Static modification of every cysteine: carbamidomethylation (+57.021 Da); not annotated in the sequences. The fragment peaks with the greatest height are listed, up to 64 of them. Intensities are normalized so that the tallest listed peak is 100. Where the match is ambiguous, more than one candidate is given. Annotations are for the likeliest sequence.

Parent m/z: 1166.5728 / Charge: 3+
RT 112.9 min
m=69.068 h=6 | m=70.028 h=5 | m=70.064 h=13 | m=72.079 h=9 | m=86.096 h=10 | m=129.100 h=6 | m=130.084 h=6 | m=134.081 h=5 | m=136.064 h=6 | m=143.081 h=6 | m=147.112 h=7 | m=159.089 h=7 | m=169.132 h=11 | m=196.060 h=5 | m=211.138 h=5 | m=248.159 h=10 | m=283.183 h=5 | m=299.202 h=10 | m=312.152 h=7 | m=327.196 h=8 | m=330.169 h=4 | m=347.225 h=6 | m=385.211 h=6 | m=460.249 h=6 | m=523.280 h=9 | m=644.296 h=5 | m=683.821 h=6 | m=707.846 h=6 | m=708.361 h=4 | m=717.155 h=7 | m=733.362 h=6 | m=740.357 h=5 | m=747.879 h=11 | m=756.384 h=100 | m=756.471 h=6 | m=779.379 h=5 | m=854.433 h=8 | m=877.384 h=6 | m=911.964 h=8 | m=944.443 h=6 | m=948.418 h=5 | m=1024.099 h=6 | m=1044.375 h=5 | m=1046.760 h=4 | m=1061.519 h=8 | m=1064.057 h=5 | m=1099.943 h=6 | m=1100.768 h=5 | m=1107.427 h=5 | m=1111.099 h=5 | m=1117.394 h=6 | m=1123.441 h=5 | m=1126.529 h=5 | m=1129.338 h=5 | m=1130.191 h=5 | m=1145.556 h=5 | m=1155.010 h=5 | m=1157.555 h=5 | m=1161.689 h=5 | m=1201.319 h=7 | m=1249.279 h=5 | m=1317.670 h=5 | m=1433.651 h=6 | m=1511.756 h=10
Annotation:
  147.112 y1+
  248.159 y2+
  347.225 y3+
  733.362 y6+
  1317.670 y11+
  707.846 y12++
  1511.756 y13+
  756.384 y13++
  854.433 y15++
  911.964 y16++
  327.196 b4+
  1061.519 b10+
  1433.651 b12+
  129.100 y1-H2O+
  130.084 y1-NH3+
  747.879 y13-NH3++
  944.443 b9-H2O+
  143.081 int AA
  312.152 int DPV
  70.064 imm(P)
  72.079 imm(V)
  86.096 imm(L/I)
  159.089 imm(W)
Peptide call: LAAAIEDYDVWWLEDPVPPENLEVQEEVTK
Confidence in the match: very likely
Runners-up: n/a
Calculated mass: 3496.6926 Da | Backbone bonds with an ion: 12 of 29 | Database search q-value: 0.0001 | From protein: Gluconate dehydratase (gnaD, I3R4V0) | Location: 244-273 | Residues whose order the peaks leave open: L1-A4, I5-V10, L13-E14, P16-V17, E20-V24, Q25-E27

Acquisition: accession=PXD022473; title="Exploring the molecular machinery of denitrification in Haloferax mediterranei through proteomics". The sample under study is from Haloferax mediterranei ATCC 33500. Sample details: strain: R-4 (ATCC 33500); material: membrane fraction (detergent micelles); genotype: wild type; treatment: anaerobic with 50 mM nitrate (denitrifying); time: 6 days anaerobic incubation; medium: 20% salt water with 0.5% yeast extract; extract: Triton X-100 solubilised membrane proteins; method: reversed-phase peptide LC, positive ESI QTOF, Auto MS/MS. The sample was digested using trypsin. Fragmentation by CID.